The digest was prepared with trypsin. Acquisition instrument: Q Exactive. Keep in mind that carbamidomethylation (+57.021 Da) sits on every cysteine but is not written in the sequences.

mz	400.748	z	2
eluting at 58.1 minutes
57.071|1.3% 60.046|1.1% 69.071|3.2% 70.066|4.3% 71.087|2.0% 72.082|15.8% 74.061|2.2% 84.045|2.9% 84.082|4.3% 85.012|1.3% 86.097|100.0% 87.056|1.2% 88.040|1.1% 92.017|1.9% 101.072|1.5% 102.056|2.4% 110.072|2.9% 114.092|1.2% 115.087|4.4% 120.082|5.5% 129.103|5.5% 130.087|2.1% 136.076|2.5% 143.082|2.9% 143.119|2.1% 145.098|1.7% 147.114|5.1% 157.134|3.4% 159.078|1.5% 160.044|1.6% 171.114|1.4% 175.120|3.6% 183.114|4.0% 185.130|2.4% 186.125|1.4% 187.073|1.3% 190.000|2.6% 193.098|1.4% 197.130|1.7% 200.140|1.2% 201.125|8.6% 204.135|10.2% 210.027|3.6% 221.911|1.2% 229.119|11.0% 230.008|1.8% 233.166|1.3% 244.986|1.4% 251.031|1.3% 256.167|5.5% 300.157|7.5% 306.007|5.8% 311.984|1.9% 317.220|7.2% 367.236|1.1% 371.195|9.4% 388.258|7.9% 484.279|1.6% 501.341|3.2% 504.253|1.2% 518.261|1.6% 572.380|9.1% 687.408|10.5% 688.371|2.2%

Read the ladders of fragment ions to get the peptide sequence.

The precursor has m/z 400.748 and charge 2+, which gives a neutral mass of 799.481 Da.

Starting from water plus a proton (19.018), the y series reads from the C-terminus:
y1 147.114: +128.096 = K
y2 204.135: +57.021 = G
y3 317.220: +113.085 = L/I
y4 388.258: +71.038 = A
y5 501.341: +113.083 = L/I
y6 572.380: +71.039 = A
y7 687.408: +115.028 = D
Interval from the last y ion to the full peptide (MH+): 113.08 = L/I

Take a proton (1.007) as the start and read the b series from the N-terminus:
b2 229.119: +228.112 = possibly D + L/I, or E + V, or M + P
b3 300.157: +71.038 = A
b5 484.279: +184.122 = possibly A + L/I
What remains between the final b ion and the whole peptide (MH+, less water)? 298.20 = a gap, not read here

The assignment is IDAIAIGK, and calculation gives its mass as 799.480 Da. Caveat: nothing in these steps tells L from I.

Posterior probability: 99%
Assignments: 84.082 -> Imm-K-NH3, 86.097 -> Imm-L/I, 88.040 -> Imm-D, 129.103 -> y(1)-H2O, 130.087 -> y(1)-NH3, 143.119 -> int. IG-CO, 147.114 -> y(1), 157.134 -> int. AI-CO, 159.078 -> int. DA-CO, 171.114 -> int. IG, 185.130 -> int. AI, 186.125 -> y(2)-H2O, 187.073 -> int. DA, 201.125 -> a(2), 204.135 -> y(2), 229.119 -> b(2), 256.167 -> int. AIA, 300.157 -> b(3), 317.220 -> y(3), 371.195 -> int. DAIA, 388.258 -> y(4), 484.279 -> b(5), 501.341 -> y(5), 572.380 -> y(6), 687.408 -> y(7)